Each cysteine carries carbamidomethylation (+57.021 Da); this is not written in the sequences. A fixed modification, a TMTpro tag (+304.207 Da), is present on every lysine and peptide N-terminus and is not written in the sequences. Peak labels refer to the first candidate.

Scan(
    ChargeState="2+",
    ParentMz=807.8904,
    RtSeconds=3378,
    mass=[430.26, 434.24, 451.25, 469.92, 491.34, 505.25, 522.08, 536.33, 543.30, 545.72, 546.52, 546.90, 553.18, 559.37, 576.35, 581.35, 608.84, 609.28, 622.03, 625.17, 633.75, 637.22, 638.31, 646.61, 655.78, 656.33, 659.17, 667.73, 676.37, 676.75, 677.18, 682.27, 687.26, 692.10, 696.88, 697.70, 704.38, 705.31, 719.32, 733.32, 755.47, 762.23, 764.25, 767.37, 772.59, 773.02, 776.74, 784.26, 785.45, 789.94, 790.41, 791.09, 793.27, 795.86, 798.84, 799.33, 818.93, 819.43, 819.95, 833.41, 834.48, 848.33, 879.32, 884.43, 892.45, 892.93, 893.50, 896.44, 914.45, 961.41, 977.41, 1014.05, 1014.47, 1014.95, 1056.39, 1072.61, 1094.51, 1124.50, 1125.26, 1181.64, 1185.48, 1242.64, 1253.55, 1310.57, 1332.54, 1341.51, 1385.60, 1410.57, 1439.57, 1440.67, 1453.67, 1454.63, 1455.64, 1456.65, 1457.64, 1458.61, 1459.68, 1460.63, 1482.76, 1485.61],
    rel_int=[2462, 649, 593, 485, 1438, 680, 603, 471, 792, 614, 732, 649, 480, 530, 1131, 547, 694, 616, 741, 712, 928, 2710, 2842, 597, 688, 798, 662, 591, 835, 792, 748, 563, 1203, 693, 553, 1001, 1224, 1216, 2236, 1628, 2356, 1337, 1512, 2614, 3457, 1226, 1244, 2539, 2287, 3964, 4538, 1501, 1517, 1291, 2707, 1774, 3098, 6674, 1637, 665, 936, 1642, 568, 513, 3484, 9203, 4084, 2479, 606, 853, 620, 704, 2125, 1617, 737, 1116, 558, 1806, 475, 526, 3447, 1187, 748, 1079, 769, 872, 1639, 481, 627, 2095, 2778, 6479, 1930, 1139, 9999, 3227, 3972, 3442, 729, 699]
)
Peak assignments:
y4: 430.26
b2: 491.34
y5: 559.37
b3: 638.31
y6: 719.32
b4: 767.37
prec-H2O^2: 798.84
y7: 848.33
b5: 896.44
y8: 977.41
b6: 1056.39
y9: 1124.50
b7: 1185.48
b8: 1242.64
y10: 1253.55
b9: 1341.51
b10: 1440.67
Peptide matches:
1. GEFEECEGVVR (90%)
Chemical formula: C62[13C]7H108N16[15N]2O24S; Monoisotopic mass: 1613.7680 Da; Precursor error: -1.1 ppm; Intensity explained: 18%; Taxon: Streptomyces formicae; Measured neutral mass: 1613.766 Da; Residues the ladder does not order: none

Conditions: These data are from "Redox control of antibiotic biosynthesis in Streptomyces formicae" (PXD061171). Species of origin: Streptomyces formicae. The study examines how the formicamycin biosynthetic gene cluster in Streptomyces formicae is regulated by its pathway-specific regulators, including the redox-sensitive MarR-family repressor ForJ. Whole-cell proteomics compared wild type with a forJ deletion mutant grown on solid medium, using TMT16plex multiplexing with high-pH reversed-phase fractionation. Recorded for this sample: material: whole-cell biomass; medium: SFM agar; time: 5 days growth. The proteins were cleaved with trypsin. Instrument: Orbitrap Eclipse; fragmentation: CID. The fragment scans are low resolution (about ±0.5 m/z).